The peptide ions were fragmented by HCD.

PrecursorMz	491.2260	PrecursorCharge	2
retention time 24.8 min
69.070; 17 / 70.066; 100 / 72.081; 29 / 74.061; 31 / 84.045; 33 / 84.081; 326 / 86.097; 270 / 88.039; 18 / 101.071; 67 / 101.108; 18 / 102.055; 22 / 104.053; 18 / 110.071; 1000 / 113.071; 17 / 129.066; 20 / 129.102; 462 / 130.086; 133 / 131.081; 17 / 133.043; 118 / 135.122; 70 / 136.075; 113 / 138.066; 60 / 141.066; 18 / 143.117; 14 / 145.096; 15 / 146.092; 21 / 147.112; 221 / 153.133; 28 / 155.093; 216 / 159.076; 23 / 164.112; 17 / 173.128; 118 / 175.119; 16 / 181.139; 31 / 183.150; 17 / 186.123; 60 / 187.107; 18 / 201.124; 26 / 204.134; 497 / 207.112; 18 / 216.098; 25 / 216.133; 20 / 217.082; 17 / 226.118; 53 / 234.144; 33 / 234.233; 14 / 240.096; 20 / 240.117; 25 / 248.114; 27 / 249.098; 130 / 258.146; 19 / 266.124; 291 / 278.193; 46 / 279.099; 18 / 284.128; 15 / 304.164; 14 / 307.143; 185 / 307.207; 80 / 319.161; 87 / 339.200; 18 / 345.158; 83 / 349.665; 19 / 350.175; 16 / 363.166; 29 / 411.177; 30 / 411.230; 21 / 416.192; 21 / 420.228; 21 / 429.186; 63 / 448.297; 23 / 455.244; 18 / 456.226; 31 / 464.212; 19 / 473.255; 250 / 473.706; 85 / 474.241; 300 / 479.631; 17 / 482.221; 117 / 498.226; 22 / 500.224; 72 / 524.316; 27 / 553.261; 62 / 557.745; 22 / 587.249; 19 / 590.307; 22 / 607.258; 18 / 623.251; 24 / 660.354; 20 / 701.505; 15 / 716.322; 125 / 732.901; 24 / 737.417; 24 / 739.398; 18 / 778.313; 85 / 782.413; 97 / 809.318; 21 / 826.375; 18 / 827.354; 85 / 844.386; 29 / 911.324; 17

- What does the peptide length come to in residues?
  The peptide has 8 residues.

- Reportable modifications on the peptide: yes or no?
  No, nothing to report.

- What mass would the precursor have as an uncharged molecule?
  980.437 Da = 2 × (m/z − 1.00728).

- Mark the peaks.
  y1 147.112, y2 204.134, y3 319.161, y4 482.221, y5 553.261, y6 716.322, y7 844.386, b2 266.124, b3 429.186, b4 500.224, b6 778.313, y1-H2O 129.102, y1-NH3 130.086, y2-H2O 186.123, y2-NH3 187.107, y4-H2O 464.212, y7-H2O 826.375, y7-NH3 827.354, b2-H2O 248.114, b2-NH3 249.098, b3-H2O 411.177, int(YD) 279.099, int(QYA) 363.166, imm Q-NH3 84.045, imm K-NH3 84.081, imm D 88.039, imm Q 101.071, imm K 101.108, imm H 110.071, imm Y 136.075

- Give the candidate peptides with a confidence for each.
  HQYAYDGK
Estimated confidence: 99%
Alternative assignments: none in contention

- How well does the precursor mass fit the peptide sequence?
  Taking 491.2249 as the calculated m/z, the error equals +2.3 ppm.

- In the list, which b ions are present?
  b2, b3, b4 and b6.